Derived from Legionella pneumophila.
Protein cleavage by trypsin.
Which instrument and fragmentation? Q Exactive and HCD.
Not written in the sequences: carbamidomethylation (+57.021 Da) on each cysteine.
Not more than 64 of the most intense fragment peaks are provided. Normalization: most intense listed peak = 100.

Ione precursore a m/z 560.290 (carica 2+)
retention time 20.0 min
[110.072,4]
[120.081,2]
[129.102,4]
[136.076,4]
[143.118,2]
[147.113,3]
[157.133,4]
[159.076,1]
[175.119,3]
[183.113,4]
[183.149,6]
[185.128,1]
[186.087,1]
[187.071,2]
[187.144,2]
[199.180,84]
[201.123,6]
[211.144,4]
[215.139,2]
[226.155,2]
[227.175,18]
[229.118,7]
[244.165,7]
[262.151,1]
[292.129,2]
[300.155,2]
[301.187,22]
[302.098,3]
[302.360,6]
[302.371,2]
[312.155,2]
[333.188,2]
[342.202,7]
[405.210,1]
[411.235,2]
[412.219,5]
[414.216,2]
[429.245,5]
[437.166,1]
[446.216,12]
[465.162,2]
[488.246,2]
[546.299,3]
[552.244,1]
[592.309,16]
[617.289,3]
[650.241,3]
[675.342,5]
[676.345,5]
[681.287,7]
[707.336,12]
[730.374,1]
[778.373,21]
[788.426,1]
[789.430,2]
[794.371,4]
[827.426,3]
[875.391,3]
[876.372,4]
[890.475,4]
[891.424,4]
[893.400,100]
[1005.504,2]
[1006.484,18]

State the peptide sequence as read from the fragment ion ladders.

Charge 2+ and m/z 560.290 put the neutral mass of the precursor at 1118.565 Da.

y series, C-terminal residue first, counted from water plus a proton (19.018):
y1 147.113: +128.095 = K
y2 244.165: +97.052 = P
y3 301.187: +57.022 = G
y4 429.245: +128.058 = Q
y5 592.309: +163.064 = Y
y6 707.336: +115.027 = D
y7 778.373: +71.037 = A
y8 893.400: +115.027 = D
y9 1006.484: +113.084 = L/I
Delta (MH+ - last y): 113.09 = L/I

The b ions, taken from the N-terminus, build up from a proton (1.007):
b2 227.175: +226.168 = possibly L/I + L/I
b3 342.202: +115.027 = D

The spectrum matches LLDADYQGPK, whose calculated mass is 1118.561 Da. The masses do not tell L from I, so that choice is not read from the ladders.

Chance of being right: 99%
Interpreted peaks:
ion	m/z
y1-H2O	129.102
imm Y	136.076
y1	147.113
int(DA-CO)	159.076
int(QG)	186.087
int(DA)	187.071
a2	199.180
int(LD-CO)	201.123
y2-H2O	226.155
b2	227.175
int(LD)	229.118
y2	244.165
int(YQ)	292.129
int(LDA)	300.155
y3	301.187
int(DAD)	302.098
b3	342.202
y4-H2O	411.235
y4-NH3	412.219
y4	429.245
int(DADY)	465.162
y5	592.309
y6	707.336
y7	778.373
y8-H2O	875.391
y8-NH3	876.372
y8	893.400
y9	1006.484